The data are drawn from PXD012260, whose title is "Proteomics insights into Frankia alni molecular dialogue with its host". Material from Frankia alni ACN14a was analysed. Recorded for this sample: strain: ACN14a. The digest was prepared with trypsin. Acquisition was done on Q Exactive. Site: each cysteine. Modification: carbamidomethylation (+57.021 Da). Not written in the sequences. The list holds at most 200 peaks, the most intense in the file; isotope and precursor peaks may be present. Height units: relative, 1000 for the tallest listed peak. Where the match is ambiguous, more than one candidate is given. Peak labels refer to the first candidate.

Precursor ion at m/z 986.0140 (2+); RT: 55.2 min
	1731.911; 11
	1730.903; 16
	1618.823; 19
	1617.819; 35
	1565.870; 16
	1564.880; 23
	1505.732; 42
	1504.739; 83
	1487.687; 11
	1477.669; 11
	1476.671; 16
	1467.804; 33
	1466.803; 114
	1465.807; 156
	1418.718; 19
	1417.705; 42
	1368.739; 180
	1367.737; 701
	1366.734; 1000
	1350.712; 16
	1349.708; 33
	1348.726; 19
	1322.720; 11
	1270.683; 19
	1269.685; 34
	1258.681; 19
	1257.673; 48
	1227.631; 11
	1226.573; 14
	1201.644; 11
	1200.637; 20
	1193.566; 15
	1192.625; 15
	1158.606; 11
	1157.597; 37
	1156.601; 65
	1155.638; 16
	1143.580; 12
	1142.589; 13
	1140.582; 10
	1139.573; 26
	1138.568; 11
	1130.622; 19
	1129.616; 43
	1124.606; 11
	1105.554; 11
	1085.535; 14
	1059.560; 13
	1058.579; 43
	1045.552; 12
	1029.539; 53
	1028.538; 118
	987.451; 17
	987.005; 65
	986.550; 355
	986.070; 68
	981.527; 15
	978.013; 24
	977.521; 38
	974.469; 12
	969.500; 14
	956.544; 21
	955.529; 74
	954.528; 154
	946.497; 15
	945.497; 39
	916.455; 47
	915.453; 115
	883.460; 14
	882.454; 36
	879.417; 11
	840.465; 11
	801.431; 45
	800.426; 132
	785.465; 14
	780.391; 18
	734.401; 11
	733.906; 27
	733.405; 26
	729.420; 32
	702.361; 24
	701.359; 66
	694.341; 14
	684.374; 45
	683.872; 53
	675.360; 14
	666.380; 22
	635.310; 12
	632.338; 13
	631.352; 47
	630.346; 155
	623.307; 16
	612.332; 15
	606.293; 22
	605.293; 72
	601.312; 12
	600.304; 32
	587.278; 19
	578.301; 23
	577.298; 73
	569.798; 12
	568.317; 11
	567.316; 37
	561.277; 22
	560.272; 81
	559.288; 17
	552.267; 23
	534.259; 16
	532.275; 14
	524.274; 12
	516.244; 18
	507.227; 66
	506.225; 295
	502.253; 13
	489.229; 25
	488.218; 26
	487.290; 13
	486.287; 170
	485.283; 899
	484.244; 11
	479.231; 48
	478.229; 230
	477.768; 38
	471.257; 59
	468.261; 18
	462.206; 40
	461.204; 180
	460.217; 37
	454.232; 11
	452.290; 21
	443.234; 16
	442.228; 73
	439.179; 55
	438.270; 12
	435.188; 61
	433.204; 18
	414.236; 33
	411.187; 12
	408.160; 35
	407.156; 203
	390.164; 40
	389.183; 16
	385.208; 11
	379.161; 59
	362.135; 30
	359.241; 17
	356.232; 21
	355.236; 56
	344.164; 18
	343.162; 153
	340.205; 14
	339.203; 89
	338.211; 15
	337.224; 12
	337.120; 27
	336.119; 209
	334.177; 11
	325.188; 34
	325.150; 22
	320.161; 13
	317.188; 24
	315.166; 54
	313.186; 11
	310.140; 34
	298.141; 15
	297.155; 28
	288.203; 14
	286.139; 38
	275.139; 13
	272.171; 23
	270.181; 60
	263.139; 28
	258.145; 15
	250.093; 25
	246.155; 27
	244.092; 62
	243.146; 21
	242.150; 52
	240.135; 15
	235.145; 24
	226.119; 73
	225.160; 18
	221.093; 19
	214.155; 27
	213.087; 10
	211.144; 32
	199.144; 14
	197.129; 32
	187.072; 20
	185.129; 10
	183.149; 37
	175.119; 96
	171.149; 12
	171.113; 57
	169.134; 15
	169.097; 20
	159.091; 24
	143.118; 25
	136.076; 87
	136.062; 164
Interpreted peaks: immonium Y = 136.076, internal AV-CO = 143.118, internal PA = 169.097, internal VP-CO = 169.134, internal AV = 171.113, internal VV-CO = 171.149, y1 = 175.119, internal PL-CO = 183.149, internal DA = 187.072, internal VP = 197.129, internal VV = 199.144, internal PL = 211.144, internal DP = 213.087, internal LQ-CO = 214.155, b2 = 221.093, internal PAA = 240.135, internal LQ = 242.150, internal GDA = 244.092, y2 = 246.155, internal AVV = 270.181, internal DAV = 286.139, b3 = 336.119, b3 iso1 = 337.120, internal PLQ = 339.203, internal PLQ iso1 = 340.205, internal GDAV = 343.162, internal GDAV iso1 = 344.164, internal LQL = 355.236, a4 = 379.161, internal DAVV = 385.208, b4 = 407.156, b4 iso1 = 408.160, internal VPLQ = 438.270, internal PLQL = 452.290, y5-NH3 = 468.261, a5 = 478.229, a5 iso1 = 479.231, y5 = 485.283, y5 iso1 = 486.287, y5 iso2 = 487.290, b5-H2O = 488.218, b5 = 506.225, b5 iso1 = 507.227, internal PLQLD = 567.316, internal PLQLD iso1 = 568.317, y11-H2O++ = 569.798, a6 = 577.298, a6 iso1 = 578.301, b6-H2O = 587.278, y6 = 600.304, y6 iso1 = 601.312, b6 = 605.293, b6 iso1 = 606.293, internal PLQLDV = 666.380, y13-NH3++ = 675.360, y13++ = 683.872, y13++ iso1 = 684.374, y7 = 701.359, y7 iso1 = 702.361, y14++ = 733.405, y14++ iso1 = 733.906, y14++ iso2 = 734.401, y8 = 800.426, y8 iso1 = 801.431, y9 = 915.453, y9 iso1 = 916.455, y10 = 1028.538, y10 iso1 = 1029.539, y11-NH3 = 1139.573, y11-NH3 iso1 = 1140.582, y11 = 1156.601, y11 iso1 = 1157.597, y11 iso2 = 1158.606, y12 = 1269.685, y12 iso1 = 1270.683, y13-H2O = 1348.726, y13-NH3 = 1349.708, y13-NH3 iso1 = 1350.712, y13 = 1366.734, y13 iso1 = 1367.737, y13 iso2 = 1368.739, y14 = 1465.807, y14 iso1 = 1466.803, y14 iso2 = 1467.804, y15 = 1564.880
Match: YGDAVVPLQLDVTDPAAAR - secure, 99%
Precursor error: +1.3 ppm; Explained intensity: 65%; Cleavages seen: 15 of 18; From protein: Putatine short chain dehydrogenase/reductase (FRAAL5375, Q0REU7); Protein's organism: Frankia alni; Observed mass: 1970.013 Da; Order taken from the database: Y1-G2, P15-A17